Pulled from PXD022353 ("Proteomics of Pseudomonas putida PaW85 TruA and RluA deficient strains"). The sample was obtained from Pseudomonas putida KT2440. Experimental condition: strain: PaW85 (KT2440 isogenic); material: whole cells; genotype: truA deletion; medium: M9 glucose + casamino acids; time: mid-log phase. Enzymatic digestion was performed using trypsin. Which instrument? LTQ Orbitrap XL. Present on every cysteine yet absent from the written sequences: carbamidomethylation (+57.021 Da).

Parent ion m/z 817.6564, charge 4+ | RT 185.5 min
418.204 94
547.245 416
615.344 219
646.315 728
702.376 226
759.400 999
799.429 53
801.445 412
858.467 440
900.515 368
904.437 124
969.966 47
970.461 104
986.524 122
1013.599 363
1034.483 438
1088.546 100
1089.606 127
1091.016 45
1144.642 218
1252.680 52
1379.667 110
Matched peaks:
- 418.20: y3
- 547.25: y4
- 646.32: y5
- 759.40: y6
- 858.47: y7
- 986.52: y8
- 1379.67: b13
- 904.44: b17^2
- 969.97: b18^2
- 1034.48: b19^2
- 1091.02: b20^2
- 970.46: b18^2 13C
Hits: {"KVEISESGDSSFIKGDQMELTQVLVENER": "90%"}
Chemical formula: C138H227N37O52S | Cleavages seen: 11 of 28 | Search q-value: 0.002 | Protein's organism: Pseudomonas putida | Measured neutral mass: 3266.596 Da | Residues the ladder does not order: K1-I13, K14-Q17, N27-R29